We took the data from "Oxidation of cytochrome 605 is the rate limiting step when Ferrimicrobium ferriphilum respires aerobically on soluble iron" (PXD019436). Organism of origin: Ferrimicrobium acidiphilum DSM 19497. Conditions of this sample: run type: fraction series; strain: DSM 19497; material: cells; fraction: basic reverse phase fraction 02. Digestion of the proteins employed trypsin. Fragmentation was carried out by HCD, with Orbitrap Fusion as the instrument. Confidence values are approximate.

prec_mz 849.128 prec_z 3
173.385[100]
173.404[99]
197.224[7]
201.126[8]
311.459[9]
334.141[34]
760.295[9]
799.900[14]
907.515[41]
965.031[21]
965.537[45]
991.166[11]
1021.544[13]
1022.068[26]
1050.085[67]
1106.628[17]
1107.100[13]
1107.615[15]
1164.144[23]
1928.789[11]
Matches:
1. AFDLGIDPALIASRDEIVDFVIR, 60%
2. anything else, 40%
Precursor neutral mass: 2544.362 Da
Assigned peaks: 334.141: b3 | 907.515: y16^2 | 965.031: y17^2 | 965.537: y17^2 13C | 1050.085: y19^2 | 1106.628: y20^2 | 1164.144: y21^2